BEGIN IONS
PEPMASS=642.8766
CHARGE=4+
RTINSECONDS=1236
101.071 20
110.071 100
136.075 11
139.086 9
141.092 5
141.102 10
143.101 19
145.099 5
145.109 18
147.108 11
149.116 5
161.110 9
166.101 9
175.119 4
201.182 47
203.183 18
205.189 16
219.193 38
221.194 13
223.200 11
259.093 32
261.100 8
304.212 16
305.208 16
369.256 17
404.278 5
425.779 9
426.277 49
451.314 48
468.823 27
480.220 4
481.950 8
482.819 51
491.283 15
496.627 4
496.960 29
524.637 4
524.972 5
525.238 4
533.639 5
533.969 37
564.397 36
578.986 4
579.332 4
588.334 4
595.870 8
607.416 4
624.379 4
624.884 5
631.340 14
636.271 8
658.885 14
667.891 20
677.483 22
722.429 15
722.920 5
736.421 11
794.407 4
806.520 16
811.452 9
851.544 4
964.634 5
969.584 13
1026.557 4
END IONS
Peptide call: (+304.21)-K(+304.21)NIPEGSHQYELLK(+304.21)
Match confidence: 99%
Elemental formula: C95[13C]21H190N29[15N]3O32 | Calculated mass: 2567.4840 Da | Share of listed intensity explained: 54% | Backbone bonds with an ion: 12 of 13 | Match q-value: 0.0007 | Neutral mass: 2567.477 Da
Peak identities: 451.314 = y1, 564.397 = y2, 677.483 = y3, 806.520 = y4, 969.584 = y5, 369.256 = b1++, 851.544 = b2, 426.277 = b2++, 964.634 = b3, 482.819 = b3++, 595.870 = b5++, 624.379 = b6++, 667.891 = b7++, 736.421 = b8++, 491.283 = b8+++, 533.969 = b9+++, 631.340 = b11+++, 794.407 = y11-NH3++, 658.885 = b7-H2O++, 636.271 = int(PEGSHQ), 101.071 = Q immonium, 110.071 = H immonium, 136.075 = Y immonium, 305.208 = intact tag, 624.884 = b6++ isotope

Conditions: Proteins were proteolysed with trypsin. The data come from Q Exactive.